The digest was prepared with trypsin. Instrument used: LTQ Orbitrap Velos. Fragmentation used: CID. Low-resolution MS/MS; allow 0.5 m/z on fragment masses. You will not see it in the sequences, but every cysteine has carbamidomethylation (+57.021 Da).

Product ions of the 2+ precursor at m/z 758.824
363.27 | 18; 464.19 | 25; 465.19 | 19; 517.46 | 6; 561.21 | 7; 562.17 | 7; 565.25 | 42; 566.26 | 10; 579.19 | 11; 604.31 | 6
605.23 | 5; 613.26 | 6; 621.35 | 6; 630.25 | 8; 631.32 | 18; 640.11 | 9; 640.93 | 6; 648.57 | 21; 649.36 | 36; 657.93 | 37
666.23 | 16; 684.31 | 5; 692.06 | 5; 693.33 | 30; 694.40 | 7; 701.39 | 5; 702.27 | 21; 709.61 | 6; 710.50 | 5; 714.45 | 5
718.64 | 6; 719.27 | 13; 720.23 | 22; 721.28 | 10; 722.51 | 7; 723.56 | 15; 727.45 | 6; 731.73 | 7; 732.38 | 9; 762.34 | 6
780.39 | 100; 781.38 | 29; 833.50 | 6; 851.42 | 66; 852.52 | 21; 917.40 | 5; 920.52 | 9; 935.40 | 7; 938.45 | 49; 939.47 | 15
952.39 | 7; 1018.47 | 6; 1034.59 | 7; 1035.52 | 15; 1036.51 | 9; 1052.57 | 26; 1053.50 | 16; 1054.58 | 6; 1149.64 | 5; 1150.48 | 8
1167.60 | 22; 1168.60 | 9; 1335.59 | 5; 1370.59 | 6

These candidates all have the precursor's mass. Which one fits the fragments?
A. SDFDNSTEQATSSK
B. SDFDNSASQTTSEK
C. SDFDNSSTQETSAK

B fits best. b and y ions matched in the spectrum: 10 for A, 15 for B and 9 for C.

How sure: 99%
Assigned peaks: 780.39 (y7); 851.42 (y8); 938.45 (y9); 565.25 (y5); 657.93 (y12++); 693.33 (y6); 781.38 (y7 isotope); 1052.57 (y10); 464.19 (y4); 720.23 (b7-NH3); 1167.60 (y11); 852.52 (y8 isotope); 465.19 (b4); 363.27 (y3); 666.23 (b6); 939.47 (y9 isotope); 1035.52 (y10-NH3 or b10-H2O); 719.27 (b7-H2O); 579.19 (b5); 721.28 (b7-NH3 isotope); 566.26 (y5 isotope); 920.52 (y9-H2O); 1168.60 (y11 isotope); 1150.48 (y11-NH3); 562.17 (b5-NH3); 561.21 (b5-H2O); 1034.59 (y10-H2O); 935.40 (b9-NH3); 694.40 (y6 isotope); 952.39 (b9); 762.34 (y7-H2O); 1370.59 (b13); 833.50 (y8-H2O); 1149.64 (y11-H2O)